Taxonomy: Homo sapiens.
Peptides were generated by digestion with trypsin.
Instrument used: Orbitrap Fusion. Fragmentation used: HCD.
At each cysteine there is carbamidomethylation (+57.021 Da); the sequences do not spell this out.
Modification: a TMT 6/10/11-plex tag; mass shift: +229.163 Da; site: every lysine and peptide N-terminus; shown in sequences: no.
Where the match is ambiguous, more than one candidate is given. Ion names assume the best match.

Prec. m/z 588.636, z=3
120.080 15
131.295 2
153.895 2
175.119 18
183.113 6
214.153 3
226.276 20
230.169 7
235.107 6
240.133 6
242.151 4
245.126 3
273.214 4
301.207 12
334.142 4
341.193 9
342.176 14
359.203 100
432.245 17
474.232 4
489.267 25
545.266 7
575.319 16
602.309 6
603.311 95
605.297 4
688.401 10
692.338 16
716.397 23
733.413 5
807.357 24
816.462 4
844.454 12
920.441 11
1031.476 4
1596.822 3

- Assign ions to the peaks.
  y1 +R = 175.12; y3 +PS = 359.20; y4 +D = 474.23; y5 +A = 545.27; y6 +F = 692.34; y7 +D = 807.36; y8 +I = 920.44; b1 +A = 301.21; b2 +M = 432.25; b3 +G = 489.27; b4 +N = 603.31; b5 +L = 716.40; b6 +Q = 844.45; y2-17 = 245.13; y3-18 = 341.19; y3-17 = 342.18; y9-17 = 1031.48; a1 = 273.21; a4 = 575.32; a5 = 688.40; a6 = 816.46; internal LQ-28 = 214.15; internal LQ = 242.15; immonium F = 120.08; whole tag = 230.17

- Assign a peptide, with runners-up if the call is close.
  AMGNLQIDFADPSR 99%

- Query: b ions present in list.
  b1, b2, b3, b4, b5 and b6.

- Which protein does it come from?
  Guanine nucleotide-binding protein G(i) subunit alpha-2 (GNAI2, P04899), residues 87 to 100.